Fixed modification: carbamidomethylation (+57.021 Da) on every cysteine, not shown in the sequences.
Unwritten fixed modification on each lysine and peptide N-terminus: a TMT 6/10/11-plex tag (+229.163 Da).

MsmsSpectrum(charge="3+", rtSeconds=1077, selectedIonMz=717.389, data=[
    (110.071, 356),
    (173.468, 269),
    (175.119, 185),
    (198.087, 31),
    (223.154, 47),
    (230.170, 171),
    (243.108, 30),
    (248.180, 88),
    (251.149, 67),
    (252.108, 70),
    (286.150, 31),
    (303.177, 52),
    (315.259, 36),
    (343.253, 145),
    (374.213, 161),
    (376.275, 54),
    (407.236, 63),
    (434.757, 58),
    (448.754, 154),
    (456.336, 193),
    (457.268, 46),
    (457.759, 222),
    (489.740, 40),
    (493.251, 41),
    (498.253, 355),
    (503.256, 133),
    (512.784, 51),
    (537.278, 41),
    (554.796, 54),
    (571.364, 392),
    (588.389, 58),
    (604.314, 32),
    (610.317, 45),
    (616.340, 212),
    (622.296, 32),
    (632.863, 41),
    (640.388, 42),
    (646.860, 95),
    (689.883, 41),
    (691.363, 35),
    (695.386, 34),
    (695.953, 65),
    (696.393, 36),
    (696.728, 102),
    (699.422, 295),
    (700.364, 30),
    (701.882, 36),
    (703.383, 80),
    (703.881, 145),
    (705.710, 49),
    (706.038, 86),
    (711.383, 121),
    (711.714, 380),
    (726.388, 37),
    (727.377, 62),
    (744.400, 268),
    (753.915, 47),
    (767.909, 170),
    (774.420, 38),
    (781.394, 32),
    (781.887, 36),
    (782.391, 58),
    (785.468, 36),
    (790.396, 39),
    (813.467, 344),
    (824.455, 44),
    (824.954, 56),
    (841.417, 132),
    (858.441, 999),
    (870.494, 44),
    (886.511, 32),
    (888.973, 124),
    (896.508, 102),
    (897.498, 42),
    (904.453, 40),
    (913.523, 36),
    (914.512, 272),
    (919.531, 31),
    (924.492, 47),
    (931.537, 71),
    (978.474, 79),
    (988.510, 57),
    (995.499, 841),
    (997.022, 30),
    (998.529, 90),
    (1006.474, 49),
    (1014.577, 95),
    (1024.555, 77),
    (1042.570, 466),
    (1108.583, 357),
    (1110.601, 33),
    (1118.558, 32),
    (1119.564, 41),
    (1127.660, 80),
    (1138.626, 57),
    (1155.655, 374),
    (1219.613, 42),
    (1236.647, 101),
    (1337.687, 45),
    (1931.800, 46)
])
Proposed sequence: LLDQNTQLHNQLEAQR, probability 0.99
PTMs: only the fixed ones; Formula: C88[13C]4H153N28[15N]O30; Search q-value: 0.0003; Source protein: Kinesin-like protein (CTHT_0068430, G0SH24); Location: 395-410; Precursor neutral mass: 2149.145 Da; Residues the ladder does not order: none
Matched peaks: y1+ at 175.119; y2+ at 303.177; y3+ at 374.213; y4+ at 503.256; y5+ at 616.340; y6+ at 744.400; y7+ at 858.441; y8+ at 995.499; y8++ at 498.253; y9+ at 1108.583; y9++ at 554.796; y10+ at 1236.647; y11+ at 1337.687; y13++ at 790.396; y15++ at 904.453; b1+ at 343.253; b2+ at 456.336; b3+ at 571.364; b4+ at 699.422; b5+ at 813.467; b6+ at 914.512; b7+ at 1042.570; b8+ at 1155.655; b9++ at 646.860; b10++ at 703.881; b11++ at 767.909; b12++ at 824.455; b13++ at 888.973; b14++ at 924.492; y2-NH3+ at 286.150; y6-H2O+ at 726.388; y6-NH3+ at 727.377; y7-NH3+ at 841.417; y8-NH3+ at 978.474; y8-NH3++ at 489.740; y10-NH3+ at 1219.613; y10-NH3++ at 610.317; y13-H2O++ at 781.394; y13-NH3++ at 781.887; b6-H2O+ at 896.508; b7-H2O+ at 1024.555; b8-NH3+ at 1138.626; a1+ at 315.259; a5+ at 785.468; a6+ at 886.511; a7+ at 1014.577; a8+ at 1127.660; parent-H2O+++ at 711.383; parent-NH3+++ at 711.714; int(LH-CO) at 223.154; int(QN) at 243.108; int(LH) at 251.149; int(HN) at 252.108; int(QLHN) at 493.251; H immonium at 110.071; whole tag at 230.170; y13-NH3++ iso1 at 782.391; b12++ iso1 at 824.954

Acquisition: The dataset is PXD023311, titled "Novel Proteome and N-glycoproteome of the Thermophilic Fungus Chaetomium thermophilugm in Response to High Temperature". The biological source of the sample is Thermochaetoides thermophila. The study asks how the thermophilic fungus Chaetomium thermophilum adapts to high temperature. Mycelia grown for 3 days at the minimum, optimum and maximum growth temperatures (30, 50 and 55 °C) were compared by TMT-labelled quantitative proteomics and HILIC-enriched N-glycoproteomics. Digestion protease: trypsin. Data were collected with HCD fragmentation on Q Exactive Plus.